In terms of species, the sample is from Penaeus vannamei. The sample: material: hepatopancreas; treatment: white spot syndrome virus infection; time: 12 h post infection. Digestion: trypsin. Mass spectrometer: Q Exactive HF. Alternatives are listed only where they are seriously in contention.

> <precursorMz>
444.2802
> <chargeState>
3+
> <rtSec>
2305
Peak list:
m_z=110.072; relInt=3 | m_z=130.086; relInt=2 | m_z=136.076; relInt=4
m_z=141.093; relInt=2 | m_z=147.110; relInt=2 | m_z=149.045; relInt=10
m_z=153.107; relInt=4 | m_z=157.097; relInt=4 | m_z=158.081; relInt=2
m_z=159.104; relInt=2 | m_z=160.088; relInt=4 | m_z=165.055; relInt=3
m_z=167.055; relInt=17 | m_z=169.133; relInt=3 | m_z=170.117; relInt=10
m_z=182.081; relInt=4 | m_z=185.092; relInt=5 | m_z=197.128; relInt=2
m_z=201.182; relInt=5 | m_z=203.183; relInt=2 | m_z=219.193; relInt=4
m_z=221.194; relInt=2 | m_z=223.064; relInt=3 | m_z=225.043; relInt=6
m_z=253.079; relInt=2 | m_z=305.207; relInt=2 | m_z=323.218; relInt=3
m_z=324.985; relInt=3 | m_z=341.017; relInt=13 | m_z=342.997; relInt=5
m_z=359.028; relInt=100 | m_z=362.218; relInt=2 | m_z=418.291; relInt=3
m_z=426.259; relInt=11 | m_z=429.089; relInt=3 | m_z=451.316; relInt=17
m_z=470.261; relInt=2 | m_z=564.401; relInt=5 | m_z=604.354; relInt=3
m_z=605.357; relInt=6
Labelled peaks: y1 451.316, y2 564.401, b5 470.261, b2-H2O 185.092
Top candidate: TTAPVPSLLK[iTRAQ8plex], leaning
Precursor neutral mass: 1329.819 Da